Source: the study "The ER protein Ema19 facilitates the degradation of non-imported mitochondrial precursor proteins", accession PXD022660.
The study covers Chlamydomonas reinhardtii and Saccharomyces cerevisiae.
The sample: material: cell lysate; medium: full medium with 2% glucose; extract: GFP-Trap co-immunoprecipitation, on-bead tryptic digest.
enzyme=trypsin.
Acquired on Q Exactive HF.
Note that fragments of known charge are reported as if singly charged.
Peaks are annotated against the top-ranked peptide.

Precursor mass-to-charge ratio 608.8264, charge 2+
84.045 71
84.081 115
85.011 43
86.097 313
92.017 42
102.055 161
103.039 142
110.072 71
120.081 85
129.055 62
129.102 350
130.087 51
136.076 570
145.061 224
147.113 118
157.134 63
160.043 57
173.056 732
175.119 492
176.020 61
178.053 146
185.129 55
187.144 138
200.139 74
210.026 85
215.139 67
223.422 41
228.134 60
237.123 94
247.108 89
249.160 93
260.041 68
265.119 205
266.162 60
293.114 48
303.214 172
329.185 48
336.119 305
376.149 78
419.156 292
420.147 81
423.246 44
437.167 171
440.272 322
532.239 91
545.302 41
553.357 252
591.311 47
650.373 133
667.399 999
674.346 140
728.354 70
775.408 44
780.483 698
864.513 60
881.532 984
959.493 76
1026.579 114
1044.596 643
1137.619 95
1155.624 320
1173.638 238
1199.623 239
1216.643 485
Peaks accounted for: 84.045: Imm-E-H2O, 84.081: Imm-K-NH3, 86.097: Imm-L/I, 102.055: Imm-E, 110.072: Imm-H, 136.076: Imm-Y, 145.061: a_1, 173.056: b_1, 175.119: y_1, 187.144: TI-CO internal, 200.139: IN-CO internal, 215.139: TI internal, 228.134: IN internal, 237.123: YT-CO internal, 247.108: YT-H2O internal, 265.119: YT internal, 266.162: HK internal, 303.214: y_2, 329.185: TIN internal, 336.119: b_2, 419.156: b_3-H2O, 423.246: y_3-NH3, 437.167: b_3, 440.272: y_3, 532.239: b_4-H2O, 553.357: y_4, 650.373: y_5-NH3, 667.399: y_5, 780.483: y_6, 864.513: y_7-NH3, 881.532: y_7, 1026.579: y_8-H2O, 1044.596: y_8, 1216.643: p
Peptide candidates:
#1 (carb)-EYTINLHKR (prob. 90%)
Molecular formula: C53H85N17O16
Calculated monoisotopic mass: 1215.6360 Da
Matched intensity: 75%
Cleavages seen: 8 of 8
Order not shown by the fragments: none